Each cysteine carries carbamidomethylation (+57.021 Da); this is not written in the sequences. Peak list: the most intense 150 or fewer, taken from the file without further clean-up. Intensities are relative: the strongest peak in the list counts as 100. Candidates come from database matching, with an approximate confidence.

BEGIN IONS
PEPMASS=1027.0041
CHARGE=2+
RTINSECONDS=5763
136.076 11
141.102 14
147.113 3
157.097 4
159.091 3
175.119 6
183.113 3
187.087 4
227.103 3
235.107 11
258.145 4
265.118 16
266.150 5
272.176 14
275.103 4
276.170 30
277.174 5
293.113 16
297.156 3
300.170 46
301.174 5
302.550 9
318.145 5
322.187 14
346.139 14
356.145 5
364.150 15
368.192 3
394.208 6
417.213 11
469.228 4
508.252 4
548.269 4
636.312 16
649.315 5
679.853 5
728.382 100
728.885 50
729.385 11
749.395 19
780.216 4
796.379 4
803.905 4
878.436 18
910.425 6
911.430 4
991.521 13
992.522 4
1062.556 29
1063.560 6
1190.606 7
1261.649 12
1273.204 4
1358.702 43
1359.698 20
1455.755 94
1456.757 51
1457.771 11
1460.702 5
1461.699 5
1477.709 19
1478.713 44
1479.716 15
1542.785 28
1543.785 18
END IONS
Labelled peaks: 175.119 y1, 322.187 y2, 508.252 y4, 636.312 y6, 749.395 y7, 878.436 y8, 991.521 y9, 1062.556 y10, 1190.606 y11, 1261.649 y12, 1358.702 y13, 679.853 y13²⁺, 1455.755 y14, 728.382 y14²⁺, 1542.785 y15, 293.113 b2, 364.150 b3, 275.103 b2-H2O, 346.139 b3-H2O, 265.118 a2, 235.107 int YA, 266.150 int PPA, 297.156 int PAQ, 368.192 int PAQA, 394.208 int PPAQ, 136.076 immonium Y, 728.885 y14²⁺ M+1, 729.385 y14²⁺ M+2, 992.522 y9 M+1, 1063.560 y10 M+1, 1359.698 y13 M+1, 1456.757 y14 M+1, 1457.771 y14 M+2, 1543.785 y15 M+1
Putative peptide: EYAFSPPAQAIELGAGEFR (99%)
Formula: C94H137N23O29
Monoisotopic mass: 2051.9953 Da
Mass error: -0.8 ppm
Matched intensity: 70%
Bonds covered: 15 of 18
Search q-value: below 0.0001
Species: Cajanus cajan
Neutral mass: 2051.994 Da
Order taken from the database: E1-Y2, G14-A15, G16-E17

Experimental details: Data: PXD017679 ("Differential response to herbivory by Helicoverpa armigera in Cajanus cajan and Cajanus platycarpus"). Taxonomy: Cajanus cajan. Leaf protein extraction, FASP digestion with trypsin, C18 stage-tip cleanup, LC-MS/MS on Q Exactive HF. Conditions of this sample: material: leaf. Proteolytic enzyme: trypsin. The peptides were measured on Q Exactive HF.